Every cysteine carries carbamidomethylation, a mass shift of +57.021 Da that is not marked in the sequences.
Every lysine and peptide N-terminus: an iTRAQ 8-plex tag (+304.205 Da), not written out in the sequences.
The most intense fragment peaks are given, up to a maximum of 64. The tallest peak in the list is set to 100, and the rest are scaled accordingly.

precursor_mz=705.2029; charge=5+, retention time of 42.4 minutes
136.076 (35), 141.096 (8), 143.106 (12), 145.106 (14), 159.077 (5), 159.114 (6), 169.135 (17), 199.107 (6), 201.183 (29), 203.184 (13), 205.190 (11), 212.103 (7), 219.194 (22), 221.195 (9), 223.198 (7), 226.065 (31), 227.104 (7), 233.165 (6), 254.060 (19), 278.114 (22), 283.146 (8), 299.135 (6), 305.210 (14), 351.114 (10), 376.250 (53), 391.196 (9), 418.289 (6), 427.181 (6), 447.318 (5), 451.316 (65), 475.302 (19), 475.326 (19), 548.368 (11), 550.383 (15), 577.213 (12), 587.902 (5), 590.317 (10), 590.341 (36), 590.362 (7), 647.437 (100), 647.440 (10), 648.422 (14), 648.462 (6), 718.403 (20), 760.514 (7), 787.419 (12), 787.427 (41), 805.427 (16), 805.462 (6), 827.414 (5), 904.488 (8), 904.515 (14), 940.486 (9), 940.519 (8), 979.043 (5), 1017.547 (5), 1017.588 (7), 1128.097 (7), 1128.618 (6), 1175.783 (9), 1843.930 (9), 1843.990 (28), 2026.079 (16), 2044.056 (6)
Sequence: AVDQSVLLMRPEAELSAASVYNLLPVK
Estimated confidence: almost certain
Monoisotopic mass: 3520.9788 Da
Bonds covered: 13 of 26
Species: Felis catus
Observed mass: 3520.978 Da
Order not shown by the fragments: L8-E14, S16-L23
Annotation: y1 at 451.316 | y2 at 550.383 | y3 at 647.440 | y4 at 760.514 | b1 at 376.250 | b2 at 475.326 | b3 at 590.341 | b4 at 718.403 | b5 at 805.427 | b6 at 904.515 | b7 at 1017.588 | b14 at 1843.990 | b15^2+ at 979.043 | b5-H2O at 787.427 | b16-H2O at 2026.079 | b19-H2O^2+ at 1128.097 | b19-NH3^2+ at 1128.618 | a2 at 447.318 | int SA at 159.077 | int PE-CO at 199.107 | int PE at 227.104 | int YN at 278.114 | int YNL at 391.196 | int PEAE at 427.181 | imm(Y) at 136.076 | intact tag at 305.210

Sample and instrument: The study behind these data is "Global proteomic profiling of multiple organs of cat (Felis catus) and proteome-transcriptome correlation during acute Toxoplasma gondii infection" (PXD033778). Organism: Felis catus. Recorded for this sample: time: 7 days post-infection. Enzyme used for proteolysis: trypsin. MS used: TripleTOF 5600.